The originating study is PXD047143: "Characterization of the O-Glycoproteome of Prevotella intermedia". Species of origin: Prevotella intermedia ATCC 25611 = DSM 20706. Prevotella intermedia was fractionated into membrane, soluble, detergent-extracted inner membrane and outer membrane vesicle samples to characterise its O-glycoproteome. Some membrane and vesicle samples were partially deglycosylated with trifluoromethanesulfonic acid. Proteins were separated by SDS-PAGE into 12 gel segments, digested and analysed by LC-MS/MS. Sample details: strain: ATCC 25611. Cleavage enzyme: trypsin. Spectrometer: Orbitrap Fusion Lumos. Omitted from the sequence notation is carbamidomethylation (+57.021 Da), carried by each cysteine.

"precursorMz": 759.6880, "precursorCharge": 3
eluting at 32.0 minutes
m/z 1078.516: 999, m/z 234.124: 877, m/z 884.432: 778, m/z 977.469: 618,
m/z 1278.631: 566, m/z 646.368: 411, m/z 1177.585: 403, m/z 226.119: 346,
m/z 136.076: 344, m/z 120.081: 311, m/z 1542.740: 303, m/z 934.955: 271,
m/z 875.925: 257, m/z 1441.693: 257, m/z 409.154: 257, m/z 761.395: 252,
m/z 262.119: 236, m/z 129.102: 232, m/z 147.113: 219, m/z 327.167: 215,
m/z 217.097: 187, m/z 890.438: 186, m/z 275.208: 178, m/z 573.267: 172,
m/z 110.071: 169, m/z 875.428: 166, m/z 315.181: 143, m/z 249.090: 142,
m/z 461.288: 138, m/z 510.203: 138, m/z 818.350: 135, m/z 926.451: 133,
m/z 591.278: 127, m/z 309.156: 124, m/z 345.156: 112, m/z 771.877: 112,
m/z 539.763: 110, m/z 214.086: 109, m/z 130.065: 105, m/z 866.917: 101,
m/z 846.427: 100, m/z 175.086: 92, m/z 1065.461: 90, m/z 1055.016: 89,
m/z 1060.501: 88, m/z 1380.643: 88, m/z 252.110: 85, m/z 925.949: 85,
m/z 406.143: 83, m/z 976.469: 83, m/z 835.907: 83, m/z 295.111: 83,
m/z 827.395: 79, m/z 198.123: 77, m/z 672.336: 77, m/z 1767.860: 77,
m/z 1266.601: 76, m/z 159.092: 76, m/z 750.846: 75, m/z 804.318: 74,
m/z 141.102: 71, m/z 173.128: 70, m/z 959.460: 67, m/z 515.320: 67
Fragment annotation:
147.113 → y1 +K
275.208 → y2 +K
461.288 → y3 +W
646.368 → y5 +GQ
761.395 → y6 +D
890.438 → y7 +E
977.469 → y8 +S
1078.516 → y9 +T
539.763 → y9++
1177.585 → y10 +V
1278.631 → y11 +T
1441.693 → y12 +Y
1542.740 → y13 +T
771.877 → y13++
835.907 → y14++ +Q
1767.860 → y15 +P
884.432 → y15++
934.955 → y16++ +T
262.119 → b2 +NF
409.154 → b3 +M(+15.99)
510.203 → b4 +T
129.102 → y1-H2O
959.460 → y8-H2O
1060.501 → y9-H2O
827.395 → y14-NH3++
875.428 → y15-H2O++
875.925 → y15-NH3++
925.949 → y16-H2O++
926.451 → y16-NH3++
345.156 → b3-CH4SO
818.350 → b7-H2O
234.124 → a2
198.123 → internal-PQ-CO
226.119 → internal-PQ
249.090 → internal-M(+15.99)T
295.111 → internal-FM(+15.99)
309.156 → internal-TPQ-H2O
315.181 → internal-WK
327.167 → internal-TPQ
591.278 → internal-PQTYT
120.081 → immonium F
136.076 → immonium Y
159.092 → immonium W
Ranked matches:
#1 NFM(+15.99)TPQTYTVTSEDGQWKK 99%
PTMs: oxidation on M3; Precursor error: +0.1 ppm; Cleavages seen: 16 of 18; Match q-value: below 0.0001